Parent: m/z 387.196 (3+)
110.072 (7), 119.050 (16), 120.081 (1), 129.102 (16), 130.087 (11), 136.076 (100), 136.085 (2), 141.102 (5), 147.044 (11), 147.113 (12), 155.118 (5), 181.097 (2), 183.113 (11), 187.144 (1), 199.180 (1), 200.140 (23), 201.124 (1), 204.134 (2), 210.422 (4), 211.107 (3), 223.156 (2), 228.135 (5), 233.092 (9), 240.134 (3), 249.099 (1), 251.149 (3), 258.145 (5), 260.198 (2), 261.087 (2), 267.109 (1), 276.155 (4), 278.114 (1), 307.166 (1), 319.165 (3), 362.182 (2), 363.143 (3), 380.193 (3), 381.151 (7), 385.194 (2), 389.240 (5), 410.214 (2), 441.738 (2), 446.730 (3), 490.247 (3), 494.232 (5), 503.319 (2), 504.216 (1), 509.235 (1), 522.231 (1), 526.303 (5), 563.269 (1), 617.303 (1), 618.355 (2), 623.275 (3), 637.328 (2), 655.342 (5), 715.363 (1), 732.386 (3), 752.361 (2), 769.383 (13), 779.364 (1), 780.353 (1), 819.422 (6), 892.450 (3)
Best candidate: YNLNEHIEK
Assignment confidence: 99%
Modifications: none
Formula: C51H78N14O17
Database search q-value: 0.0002
Protein: Pyridoxal phosphate-dependent transferase (CD630_24240, Q182A9)
Position in protein: 287-295
Protein's organism: Clostridioides difficile
Measured neutral mass: 1158.566 Da
Fragment assignments:
110.072 7 imm(H)
119.050 16 n/a
120.081 1 n/a
129.102 16 y1-H2O
130.087 11 y1-NH3
136.076 100 imm(Y)
136.085 2 n/a
141.102 5 n/a
147.044 11 n/a
147.113 12 y1
155.118 5 n/a
181.097 2 n/a
183.113 11 n/a
187.144 1 n/a
199.180 1 n/a
200.140 23 internal NL-CO
201.124 1 n/a
204.134 2 n/a
210.422 4 n/a
211.107 3 n/a
223.156 2 internal HI-CO
228.135 5 internal NL
233.092 9 n/a
240.134 3 n/a
249.099 1 internal EH-H2O
251.149 3 internal HI
258.145 5 y2-H2O
260.198 2 n/a
261.087 2 b2-NH3
267.109 1 internal EH
276.155 4 y2
278.114 1 b2
307.166 1 n/a
319.165 3 y5-H2O++
362.182 2 internal EHI-H2O
363.143 3 internal NEH-H2O
380.193 3 internal EHI
381.151 7 internal NEH
385.194 2 y6++
389.240 5 y3
410.214 2 n/a
441.738 2 y7++
446.730 3 n/a
490.247 3 y8-NH3++
494.232 5 internal LNEH
503.319 2 n/a
504.216 1 n/a
509.235 1 internal EHIE
522.231 1 n/a
526.303 5 y4
563.269 1 n/a
617.303 1 n/a
618.355 2 n/a
623.275 3 n/a
637.328 2 y5-H2O
655.342 5 y5
715.363 1 n/a
732.386 3 n/a
752.361 2 y6-NH3
769.383 13 y6
779.364 1 n/a
780.353 1 n/a
819.422 6 n/a
892.450 3 n/a

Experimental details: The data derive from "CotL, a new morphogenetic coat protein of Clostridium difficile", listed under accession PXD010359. Organism: Clostridioides difficile 630. The sample: strain: 630; material: spores; extract: total spore proteins, urea 8 M. The protease used was trypsin. Recorded with HCD fragmentation (instrument: Q Exactive HF).